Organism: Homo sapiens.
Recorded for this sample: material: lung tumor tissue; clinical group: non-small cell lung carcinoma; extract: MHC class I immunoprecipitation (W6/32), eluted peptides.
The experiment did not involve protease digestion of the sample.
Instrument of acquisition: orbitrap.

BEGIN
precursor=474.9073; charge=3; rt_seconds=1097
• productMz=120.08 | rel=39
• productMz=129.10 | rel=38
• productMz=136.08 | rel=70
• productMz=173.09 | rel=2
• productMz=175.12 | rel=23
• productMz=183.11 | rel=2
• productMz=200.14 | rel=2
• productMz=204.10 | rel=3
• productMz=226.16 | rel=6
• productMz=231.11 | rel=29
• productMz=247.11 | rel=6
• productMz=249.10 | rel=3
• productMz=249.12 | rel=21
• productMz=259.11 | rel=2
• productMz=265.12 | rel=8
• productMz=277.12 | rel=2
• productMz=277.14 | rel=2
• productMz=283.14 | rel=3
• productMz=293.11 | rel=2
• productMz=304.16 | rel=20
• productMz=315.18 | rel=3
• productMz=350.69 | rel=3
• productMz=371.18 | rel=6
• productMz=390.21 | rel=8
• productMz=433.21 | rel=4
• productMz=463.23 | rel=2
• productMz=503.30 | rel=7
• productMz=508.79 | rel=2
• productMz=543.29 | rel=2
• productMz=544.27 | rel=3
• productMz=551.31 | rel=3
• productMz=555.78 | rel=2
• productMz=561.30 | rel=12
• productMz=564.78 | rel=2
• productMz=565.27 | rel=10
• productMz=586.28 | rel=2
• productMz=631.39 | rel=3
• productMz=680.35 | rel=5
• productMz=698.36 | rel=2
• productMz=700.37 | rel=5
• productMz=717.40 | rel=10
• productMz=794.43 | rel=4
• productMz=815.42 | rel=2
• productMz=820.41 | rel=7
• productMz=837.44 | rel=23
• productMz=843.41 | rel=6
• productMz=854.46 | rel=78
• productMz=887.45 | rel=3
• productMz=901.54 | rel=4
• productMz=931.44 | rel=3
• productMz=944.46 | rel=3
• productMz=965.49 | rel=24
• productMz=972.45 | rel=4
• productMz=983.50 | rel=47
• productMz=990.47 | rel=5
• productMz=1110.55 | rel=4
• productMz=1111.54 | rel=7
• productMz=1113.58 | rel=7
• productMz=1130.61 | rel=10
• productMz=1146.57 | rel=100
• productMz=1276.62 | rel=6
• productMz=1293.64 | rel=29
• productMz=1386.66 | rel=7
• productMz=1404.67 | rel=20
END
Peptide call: EYNDRNKLNTR
Estimated probability: 99%
PTMs: none
Calculated mass: 1421.7011 Da
Error: -0.8 ppm
Share of listed intensity explained: 20%
Backbone bonds with an ion: 7 of 10
Protein match: Ubiquitin thioesterase ZRANB1 (ZRANB1, Q9UGI0)
Protein positions: 139-149
Species: Homo sapiens
Residues the ladder does not order: E1-Y2, R5-N6, N9-T10
What each peak is: immonium Y at 136.08; y1+ at 175.12; a2+ at 265.12; b2+ at 293.11; y3+ at 390.21; y4+ at 503.30; y8++ at 508.79; b9-H2O++ at 565.27; y5+ at 631.39; y7+ at 901.54; y9-NH3+ at 1113.58; y9+ at 1130.61